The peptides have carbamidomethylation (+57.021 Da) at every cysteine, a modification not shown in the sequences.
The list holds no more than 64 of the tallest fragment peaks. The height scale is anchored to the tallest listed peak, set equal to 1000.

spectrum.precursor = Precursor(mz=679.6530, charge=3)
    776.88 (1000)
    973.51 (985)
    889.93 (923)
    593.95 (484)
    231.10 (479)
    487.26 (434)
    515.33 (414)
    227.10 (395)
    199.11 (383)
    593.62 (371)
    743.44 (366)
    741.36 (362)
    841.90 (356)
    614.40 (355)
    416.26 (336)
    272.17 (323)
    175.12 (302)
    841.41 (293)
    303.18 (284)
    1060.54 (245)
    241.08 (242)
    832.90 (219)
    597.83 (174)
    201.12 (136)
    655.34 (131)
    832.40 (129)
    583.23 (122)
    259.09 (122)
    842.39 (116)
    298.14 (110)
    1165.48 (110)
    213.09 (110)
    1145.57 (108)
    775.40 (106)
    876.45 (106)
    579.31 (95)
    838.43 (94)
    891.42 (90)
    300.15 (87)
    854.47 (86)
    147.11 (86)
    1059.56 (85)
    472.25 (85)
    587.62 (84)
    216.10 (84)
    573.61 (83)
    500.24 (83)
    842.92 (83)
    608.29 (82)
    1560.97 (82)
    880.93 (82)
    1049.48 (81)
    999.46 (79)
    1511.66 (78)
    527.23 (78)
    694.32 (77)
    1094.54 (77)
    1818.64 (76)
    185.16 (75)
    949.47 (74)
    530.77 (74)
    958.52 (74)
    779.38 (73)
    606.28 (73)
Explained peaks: 175.12 y1, 303.18 y3, 416.26 y4, 515.33 y5, 614.40 y6, 743.44 y7, 958.52 y9, 655.34 y12++, 741.36 y14++, 776.88 y15++, 841.41 y16++, 889.93 y17++, 593.62 y17+++, 259.09 b2, 854.47 y8-NH3, 832.40 y16-H2O++, 880.93 y17-H2O++, 241.08 b2-H2O, 231.10 a2, 199.11 int EP-CO, 216.10 int SQ, 227.10 int EP, 298.14 int PEA, 593.95 y17+++ M+1, 832.90 y16-H2O++ M+1, 841.90 y16++ M+1
Candidates:
1. EEPEAGDDITSQEVVLGAR and a sodium ion in place of a proton (+21.982 Da), position not fixed by the fragments | 0.90
Protein match: Porin (Bd0459, Q6MQK7)
Location: 322-340
Taxon: Bdellovibrio bacteriovorus

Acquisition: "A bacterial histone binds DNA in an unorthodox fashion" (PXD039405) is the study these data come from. The sample: organism: Bdellovibrio bacteriovorus; material: cells; extract: whole cell extract; method: Q Exactive, HCD, 120 min gradient. Protein cleavage by trypsin. The fragmentation method was HCD.